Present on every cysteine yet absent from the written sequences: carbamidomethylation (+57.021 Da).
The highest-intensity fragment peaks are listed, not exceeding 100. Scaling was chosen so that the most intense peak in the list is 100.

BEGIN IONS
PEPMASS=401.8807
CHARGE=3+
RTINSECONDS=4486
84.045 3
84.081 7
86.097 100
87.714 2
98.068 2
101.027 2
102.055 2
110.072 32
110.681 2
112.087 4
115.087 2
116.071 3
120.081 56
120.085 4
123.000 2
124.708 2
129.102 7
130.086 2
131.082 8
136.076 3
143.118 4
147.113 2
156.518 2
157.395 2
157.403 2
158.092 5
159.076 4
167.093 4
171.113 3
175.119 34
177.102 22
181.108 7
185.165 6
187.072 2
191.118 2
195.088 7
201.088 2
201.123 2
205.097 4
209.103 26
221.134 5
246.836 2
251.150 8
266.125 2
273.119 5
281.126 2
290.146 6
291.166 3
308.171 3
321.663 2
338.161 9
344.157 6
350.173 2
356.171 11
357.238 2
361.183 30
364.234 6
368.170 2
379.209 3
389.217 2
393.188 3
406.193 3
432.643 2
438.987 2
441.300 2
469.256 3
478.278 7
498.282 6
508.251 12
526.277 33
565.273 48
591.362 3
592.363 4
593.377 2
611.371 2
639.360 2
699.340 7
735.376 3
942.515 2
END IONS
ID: HAFIGLGFADR (confidence 0.99)
Mods: none
Molecular formula: C56H82N16O14
Monoisotopic mass: 1202.6196 Da
Precursor error: +0.5 ppm
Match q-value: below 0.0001
Source protein: NECAP endocytosis associated 2 (necap2, A0A8P4GQI0)
Protein positions: 134-144
Organism: Dicentrarchus labrax
Observed mass: 1202.620 Da
Residues whose order the peaks leave open: H1-A2
Peak assignments: L/I immonium 86.097; H immonium 110.072; R-17 immonium 112.087; F immonium 120.081; internal IG-28 143.118; y1-17 158.092; internal AD-28 159.076; internal IG 171.113; y1 175.119; internal GF-28 177.102; a2 181.108; internal AD 187.072; internal GF 205.097; b2 209.103; y2-17 273.119; y2 290.146; b3-18 338.161; y3-17 344.157; b3 356.171; y3 361.183; internal AFIG 389.217; b4 469.256; a5 498.282; y4 508.251; b5 526.277; y5 565.273; a6 611.371; b6 639.360; y7 735.376

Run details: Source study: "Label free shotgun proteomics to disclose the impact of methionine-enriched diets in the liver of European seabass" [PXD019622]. The origin of the sample is Dicentrarchus labrax. Sample conditions: material: liver; time: 85 days of feeding. Enzyme: trypsin. Data were collected on Q Exactive.